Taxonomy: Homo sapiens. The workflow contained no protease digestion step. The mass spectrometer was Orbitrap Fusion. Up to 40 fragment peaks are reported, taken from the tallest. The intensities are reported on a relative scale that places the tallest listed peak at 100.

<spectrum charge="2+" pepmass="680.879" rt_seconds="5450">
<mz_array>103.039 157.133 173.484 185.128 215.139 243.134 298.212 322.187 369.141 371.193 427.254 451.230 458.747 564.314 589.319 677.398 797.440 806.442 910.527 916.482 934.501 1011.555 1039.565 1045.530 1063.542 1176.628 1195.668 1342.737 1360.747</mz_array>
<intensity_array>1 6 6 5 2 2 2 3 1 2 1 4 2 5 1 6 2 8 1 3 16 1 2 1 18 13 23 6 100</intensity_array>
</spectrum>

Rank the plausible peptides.
ALLEQELIERF - 99%

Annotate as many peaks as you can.
precursor+ 1360.747, b10+ 1195.668, y8+ 1063.542, y7+ 934.501, y9+ 1176.628, y6+ 806.442, a2+ 157.133, y5+ 677.398, y4+ 564.314, b2+ 185.128, y3+ 451.230, y2+ 322.187, y7-H2O+ 916.482, b3+ 298.212, internal LEQ 371.193, internal LE-CO 215.139, internal LE 243.134, b9+ 1039.565, b7+ 797.440, y7-H2O++ 458.747, b4+ 427.254, y8-H2O+ 1045.530, b8+ 910.527

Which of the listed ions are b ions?
b2, b3, b4, b7, b8, b9 and b10.

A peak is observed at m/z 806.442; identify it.
You are looking at y6+ at m/z 806.442, which corresponds to the last 6 residues (ELIERF), charge 1+.

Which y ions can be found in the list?
y2, y3, y4, y5, y6, y7, y8 and y9.